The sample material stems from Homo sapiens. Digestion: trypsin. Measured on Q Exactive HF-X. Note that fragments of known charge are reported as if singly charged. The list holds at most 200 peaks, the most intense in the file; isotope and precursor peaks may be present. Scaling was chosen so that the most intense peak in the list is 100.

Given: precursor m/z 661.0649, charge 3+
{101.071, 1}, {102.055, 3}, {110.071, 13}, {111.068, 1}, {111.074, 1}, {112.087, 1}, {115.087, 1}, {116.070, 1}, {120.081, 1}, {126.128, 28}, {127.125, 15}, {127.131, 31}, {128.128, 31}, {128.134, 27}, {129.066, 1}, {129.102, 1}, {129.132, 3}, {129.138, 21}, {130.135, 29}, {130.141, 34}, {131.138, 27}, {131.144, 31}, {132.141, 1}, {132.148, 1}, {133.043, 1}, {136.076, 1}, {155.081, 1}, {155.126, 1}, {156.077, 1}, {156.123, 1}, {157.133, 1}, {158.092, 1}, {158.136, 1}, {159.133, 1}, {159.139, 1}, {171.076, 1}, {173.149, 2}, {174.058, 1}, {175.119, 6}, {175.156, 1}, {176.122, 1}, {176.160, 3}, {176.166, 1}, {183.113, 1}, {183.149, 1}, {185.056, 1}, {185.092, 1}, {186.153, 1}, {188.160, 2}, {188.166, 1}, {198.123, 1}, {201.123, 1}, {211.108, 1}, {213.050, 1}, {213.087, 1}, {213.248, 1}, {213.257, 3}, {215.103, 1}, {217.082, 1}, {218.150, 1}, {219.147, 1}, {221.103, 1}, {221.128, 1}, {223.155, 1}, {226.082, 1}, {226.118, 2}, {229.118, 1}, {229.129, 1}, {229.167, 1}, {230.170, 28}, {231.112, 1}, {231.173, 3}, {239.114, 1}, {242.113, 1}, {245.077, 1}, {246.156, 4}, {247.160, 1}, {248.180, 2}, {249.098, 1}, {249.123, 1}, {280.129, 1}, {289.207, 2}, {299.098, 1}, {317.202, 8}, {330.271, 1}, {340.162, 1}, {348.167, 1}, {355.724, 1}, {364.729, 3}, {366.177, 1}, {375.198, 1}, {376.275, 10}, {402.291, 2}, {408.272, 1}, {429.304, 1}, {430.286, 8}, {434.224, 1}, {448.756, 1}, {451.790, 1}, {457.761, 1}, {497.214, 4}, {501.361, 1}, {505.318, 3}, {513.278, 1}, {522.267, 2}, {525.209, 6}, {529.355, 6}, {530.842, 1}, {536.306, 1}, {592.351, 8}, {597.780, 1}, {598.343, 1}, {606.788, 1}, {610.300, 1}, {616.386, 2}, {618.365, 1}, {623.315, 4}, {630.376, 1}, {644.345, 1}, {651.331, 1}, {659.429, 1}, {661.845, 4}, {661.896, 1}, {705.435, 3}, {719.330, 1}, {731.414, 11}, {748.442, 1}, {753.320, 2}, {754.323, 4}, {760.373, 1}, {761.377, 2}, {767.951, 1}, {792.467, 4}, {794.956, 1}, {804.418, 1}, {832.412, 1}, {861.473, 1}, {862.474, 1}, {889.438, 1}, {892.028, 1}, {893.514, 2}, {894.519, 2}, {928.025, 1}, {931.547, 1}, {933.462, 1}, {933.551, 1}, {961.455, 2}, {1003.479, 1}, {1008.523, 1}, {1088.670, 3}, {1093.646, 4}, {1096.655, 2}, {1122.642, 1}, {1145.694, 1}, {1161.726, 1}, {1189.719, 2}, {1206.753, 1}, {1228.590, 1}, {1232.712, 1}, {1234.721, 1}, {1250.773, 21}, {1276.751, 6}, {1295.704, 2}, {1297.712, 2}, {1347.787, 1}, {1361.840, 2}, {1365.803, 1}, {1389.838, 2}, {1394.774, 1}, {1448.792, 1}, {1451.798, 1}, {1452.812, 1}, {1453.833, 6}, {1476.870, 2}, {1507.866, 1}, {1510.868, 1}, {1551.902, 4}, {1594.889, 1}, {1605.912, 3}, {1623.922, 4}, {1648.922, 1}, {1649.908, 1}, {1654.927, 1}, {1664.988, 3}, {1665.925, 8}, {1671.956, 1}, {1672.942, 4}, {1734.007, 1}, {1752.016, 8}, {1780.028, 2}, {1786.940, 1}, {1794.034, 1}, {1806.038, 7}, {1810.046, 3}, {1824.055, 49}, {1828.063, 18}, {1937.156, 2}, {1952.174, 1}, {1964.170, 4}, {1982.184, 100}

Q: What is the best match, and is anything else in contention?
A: (+229.16)-SLVSDK(+229.16)TSISEK(+229.16)
Estimated confidence: 99%

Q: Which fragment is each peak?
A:
102.055: E immonium
126.128: reporter ion
127.125: reporter ion
127.131: reporter ion
128.128: reporter ion
128.134: reporter ion
129.132: reporter ion
129.138: reporter ion
130.135: reporter ion
130.141: reporter ion
131.138: reporter ion
131.144: reporter ion
132.141: reporter ion M+1
132.148: reporter ion M+1
230.170: whole tag
231.173: whole tag M+1
289.207: a1
317.202: b1
376.275: y1
402.291: a2
430.286: b2
501.361: a3
505.318: y2
529.355: b3
592.351: y3
616.386: b4
659.429: int. K(+229.16)TSI
705.435: y4
731.414: b5
792.467: y5
893.514: y6
894.519: y6 M+1
1088.670: b6
1161.726: a7
1189.719: b7
1250.773: y7
1276.751: b8
1347.787: y8-H2O
1361.840: a9
1365.803: y8
1389.838: b9
1476.870: b10
1551.902: y10
1605.912: b11
1664.988: y11

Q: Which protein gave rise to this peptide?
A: Ladinin-1 (LAD1, O00515), residues 194 to 205.

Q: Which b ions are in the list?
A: b1, b2, b3, b4, b5, b6, b7, b8, b9, b10 and b11.